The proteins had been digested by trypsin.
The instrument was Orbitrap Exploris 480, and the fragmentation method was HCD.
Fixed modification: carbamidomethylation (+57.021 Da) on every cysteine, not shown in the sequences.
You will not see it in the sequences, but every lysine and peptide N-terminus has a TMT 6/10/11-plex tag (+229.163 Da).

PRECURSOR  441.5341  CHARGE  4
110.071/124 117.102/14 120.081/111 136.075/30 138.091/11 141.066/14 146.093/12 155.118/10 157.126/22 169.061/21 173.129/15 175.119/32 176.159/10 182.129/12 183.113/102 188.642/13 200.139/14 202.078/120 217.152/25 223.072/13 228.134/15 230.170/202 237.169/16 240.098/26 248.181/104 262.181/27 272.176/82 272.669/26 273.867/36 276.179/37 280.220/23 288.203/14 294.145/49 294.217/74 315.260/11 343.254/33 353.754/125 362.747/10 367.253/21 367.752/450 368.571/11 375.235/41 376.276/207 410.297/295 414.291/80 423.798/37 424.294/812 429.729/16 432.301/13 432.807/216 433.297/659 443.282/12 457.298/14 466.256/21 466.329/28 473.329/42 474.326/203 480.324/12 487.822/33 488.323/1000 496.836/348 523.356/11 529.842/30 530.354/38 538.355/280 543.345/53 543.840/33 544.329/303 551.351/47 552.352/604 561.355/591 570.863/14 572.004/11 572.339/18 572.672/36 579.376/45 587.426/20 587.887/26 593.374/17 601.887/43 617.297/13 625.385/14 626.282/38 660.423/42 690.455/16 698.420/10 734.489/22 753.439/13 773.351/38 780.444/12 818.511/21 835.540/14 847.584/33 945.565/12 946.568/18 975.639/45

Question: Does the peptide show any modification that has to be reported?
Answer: No, there is none to report.

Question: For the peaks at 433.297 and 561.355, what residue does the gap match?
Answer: Peak-to-peak difference 128.058; matches glutamine (Q), residue mass 128.059.

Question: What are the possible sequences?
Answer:
- KFIQQVQGK, 99%

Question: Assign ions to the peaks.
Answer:
ion	m/z
F immonium	120.081
y1++	188.642
QV-CO internal	200.139
y2++	217.152
QV internal	228.134
whole tag	230.170
y3-NH3++	272.669
b1++	294.217
b2++	367.752
y1	376.276
b3++	424.294
y2	433.297
b4++	488.323
b5-H2O++	543.345
b5-NH3++	543.840
y3-NH3	544.329
b5++	552.352
y3	561.355
b1	587.426
b6-NH3++	593.374
b6++	601.887
y4	660.423
b2	734.489
b3	847.584
b4	975.639

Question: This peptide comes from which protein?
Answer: Periplasmic chaperone PpiD (EU348_13335, A0A411DP82, Chryseobacterium indologenes), residues 481 to 489; the same sequence is also encoded elsewhere (other genes: 2).

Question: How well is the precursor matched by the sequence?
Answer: The calculated m/z equals 441.5341; accordingly, the error equals 0.0 ppm.